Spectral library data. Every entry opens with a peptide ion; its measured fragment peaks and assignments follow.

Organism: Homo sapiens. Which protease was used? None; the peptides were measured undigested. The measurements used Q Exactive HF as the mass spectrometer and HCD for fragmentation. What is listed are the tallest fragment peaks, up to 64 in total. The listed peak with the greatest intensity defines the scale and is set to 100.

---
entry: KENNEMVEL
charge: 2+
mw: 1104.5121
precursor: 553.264
peakList:
  84.045: 27  # imm. E-H2O
  84.081: 39  # imm. K-NH3
  86.097: 84  # imm. L/I
  88.040: 2
  101.071: 4
  102.055: 49  # imm. E
  104.053: 30  # imm. M
  110.072: 10
  120.081: 9
  127.087: 2
  129.066: 2
  129.102: 39
  130.050: 3
  132.102: 76  # y1+
  136.076: 11
  155.082: 2
  173.092: 4
  197.129: 31
  199.180: 2
  201.087: 5
  201.124: 8  # internal-VE-CO
  203.121: 3
  212.919: 9
  215.139: 2
  225.124: 6
  226.155: 3
  229.093: 3  # internal-NN
  229.118: 18  # internal-VE
  240.135: 3  # b2-H2O+
  243.134: 100  # y2-H2O+
  244.093: 3  # internal-EN
  258.145: 2  # b2+
  261.145: 10  # y2+
  294.143: 3
  308.141: 6  # b5++
  341.109: 3
  358.136: 7  # internal-ENN
  360.159: 3  # internal-EMV
  372.188: 2  # b3+
  375.134: 3  # internal-NEM
  469.170: 2
  469.206: 4  # b4-NH3+
  472.150: 3
  486.229: 4  # b4+
  487.177: 2  # internal-ENNE
  489.175: 6  # internal-NNEM
  504.820: 9
  580.237: 2
  588.244: 4
  597.263: 3  # b5-H2O+
  598.245: 6  # b5-NH3+
  615.274: 27  # b5+
  670.320: 4
  711.279: 4
  728.302: 3  # b6-H2O+
  729.287: 11  # b6-NH3+
  746.314: 32  # b6+
  800.364: 2
  810.339: 2
  817.386: 5  # a7+
  827.372: 2  # b7-H2O+
  828.359: 5  # b7-NH3+
  845.383: 23  # b7+
  974.424: 7  # b8+
Chance of being right: 0.99

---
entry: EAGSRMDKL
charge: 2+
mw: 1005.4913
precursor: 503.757
peakList:
  70.066: 24
  72.082: 17
  84.045: 13  # imm. E-H2O
  84.081: 51  # imm. K-NH3
  86.097: 53  # imm. L/I
  91.058: 4
  102.055: 24  # a1+
  110.072: 9
  117.066: 3
  120.081: 5
  129.102: 100
  132.102: 23  # y1+
  136.076: 2
  147.113: 5
  149.045: 7
  155.082: 23
  167.056: 12
  171.113: 2
  173.092: 40  # a2+
  183.077: 23  # b2-H2O+
  201.087: 11  # b2+
  209.093: 3
  212.103: 4
  214.029: 4
  226.119: 11
  226.155: 6
  243.171: 3  # y2-NH3+
  244.129: 5  # internal-DK
  256.177: 7
  260.197: 9  # y2+
  281.051: 5
  299.062: 19
  329.161: 5
  344.977: 5
  359.029: 3
  360.028: 3
  372.200: 3  # internal-AGSR
  375.225: 3  # y3+
  403.713: 4  # y7++
  415.037: 5
  416.038: 5
  438.206: 24  # b8++
  439.232: 9  # y8++
  447.211: 11
  454.242: 3
  483.230: 8  # b5-H2O+
  485.743: 11
  486.238: 7
  487.879: 6
  494.748: 36  # parent-H2O++
  536.213: 2
  547.230: 7
  586.279: 3
  614.272: 4  # b6-H2O+
  657.313: 6
  675.325: 10
  729.299: 32  # b7-H2O+
  746.329: 2
  747.309: 10  # b7+
  806.420: 17  # y7+
  857.393: 6  # b8-H2O+
  875.406: 9  # b8+
  877.459: 5  # y8+
  893.416: 4
Chance of being right: 0.99

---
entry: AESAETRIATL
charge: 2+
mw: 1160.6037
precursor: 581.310
peakList:
  84.045: 13  # imm. E-H2O
  84.081: 40
  86.097: 74  # imm. L/I
  101.071: 5
  102.056: 32  # imm. E
  104.053: 6
  110.072: 15
  115.087: 5
  120.081: 14
  129.103: 55
  130.066: 4
  131.082: 11  # internal-SA-CO
  132.102: 26  # y1+
  136.076: 11
  141.102: 5
  145.098: 4
  155.082: 21
  157.134: 31  # internal-IA-CO
  159.077: 14  # internal-SA
  173.092: 100  # a2+
  175.087: 71
  183.150: 5
  185.129: 10  # internal-IA
  199.072: 4
  201.087: 76  # b2+
  212.630: 4
  212.643: 15
  215.140: 7  # y2-H2O+
  226.155: 4
  233.150: 33  # y2+
  233.165: 8
  243.135: 4
  246.156: 4
  270.108: 13  # b3-H2O+
  288.120: 16  # b3+
  302.175: 4
  304.130: 8
  332.125: 6
  341.146: 7  # b4-H2O+
  402.246: 10
  471.210: 4
  480.215: 33
  489.223: 9
  531.290: 16
  573.373: 5  # y5+
  646.317: 21
  656.412: 4  # y6-H2O+
  674.421: 24  # y6+
  729.390: 7
  745.349: 5  # b7+
  757.352: 4
  775.359: 26
  785.452: 4  # y7-H2O+
  803.463: 23  # y7+
  819.340: 4
  830.439: 8  # a8+
  858.433: 5  # b8+
  874.500: 19  # y8+
  901.474: 5  # a9+
  903.430: 7
  929.468: 9  # b9+
  943.523: 5  # y9-H2O+
  961.533: 58  # y9+
  977.434: 16
Chance of being right: 0.99

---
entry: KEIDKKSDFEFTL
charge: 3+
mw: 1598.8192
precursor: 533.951
peakList:
  120.081: 96  # imm. F
  129.103: 100
  132.077: 6
  132.102: 83  # y1+
  136.076: 13
  157.134: 7
  169.134: 4
  173.129: 9
  185.129: 4
  187.144: 9
  195.113: 5
  197.129: 5
  201.124: 14  # internal-ID-CO
  213.124: 5
  215.139: 13  # y2-H2O+
  221.129: 7  # internal-FT-CO
  226.083: 4
  229.119: 7  # internal-ID
  229.155: 9
  231.113: 6  # internal-FT-H2O
  233.150: 39  # y2+
  235.108: 6
  240.135: 23  # b2-H2O+
  241.119: 8  # b2-NH3+
  243.109: 9
  243.133: 6  # internal-EI
  244.130: 4  # internal-DK
  249.124: 15  # internal-FT
  258.145: 6  # b2+
  277.118: 10  # internal-FE
  302.174: 4
  371.229: 7  # b3+
  469.233: 4  # b4-NH3+
  470.267: 5
  484.263: 5
  486.256: 13  # b4+
  546.292: 6  # b9++
  596.815: 6
  602.300: 7  # b10-NH3++
  610.813: 23  # b10++
  614.351: 5  # b5+
  626.399: 4
  633.326: 4
  638.827: 4
  652.330: 4
  661.339: 6
  661.837: 8
  670.348: 6
  675.344: 5  # b11-H2O++
  675.841: 6  # b11-H2O++ M+1
  677.371: 5
  684.346: 16  # b11++
  690.345: 5
  720.872: 4
  725.866: 4  # b12-H2O++
  726.363: 5  # b12-NH3++
  734.872: 8  # b12++
  735.370: 9  # b12++ M+1
  754.494: 4
  882.445: 7
  963.478: 5
  1092.532: 4
  1110.549: 5
  1239.590: 4
Chance of being right: 0.99

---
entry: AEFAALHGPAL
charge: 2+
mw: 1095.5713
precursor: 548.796
peakList:
  84.045: 15  # imm. E-H2O
  84.081: 42
  86.097: 89  # imm. L/I
  87.045: 16
  87.056: 5
  89.060: 26
  99.045: 24
  101.071: 12
  102.055: 28  # imm. E
  103.040: 5
  110.072: 34  # imm. H
  115.087: 4
  120.081: 100  # imm. F
  127.087: 4  # internal-GP-CO
  129.102: 53
  131.070: 5
  132.102: 29  # y1+
  133.086: 29
  136.076: 11
  141.102: 5
  143.118: 11
  147.065: 5
  155.082: 26  # internal-GP
  155.118: 4
  171.113: 9
  173.092: 98  # a2+
  173.129: 6
  177.112: 9
  185.129: 7  # y2-H2O+
  191.118: 17  # internal-FA-CO
  195.088: 5  # internal-HG
  197.128: 7
  201.087: 86  # b2+
  215.139: 6
  219.113: 10  # internal-FA
  226.119: 8  # internal-GPA
  226.155: 7
  243.134: 7
  251.150: 6  # internal-LH
  269.161: 6
  290.150: 6  # internal-FAA
  300.192: 7  # y3+
  302.159: 5
  302.180: 10
  322.187: 6  # internal-ALH
  348.156: 12  # b3+
  357.214: 14  # y4+
  369.209: 4
  379.209: 9  # internal-ALHG
  393.224: 7  # internal-AALH
  450.247: 9
  476.261: 4
  494.273: 31  # y5+
  512.298: 10
  540.291: 15
  597.313: 8
  607.356: 7  # y6+
  618.340: 4
  622.989: 4
  678.394: 23  # y7+
  690.355: 6
  749.431: 23  # y8+
  765.400: 4
  896.499: 22  # y9+
Chance of being right: 0.99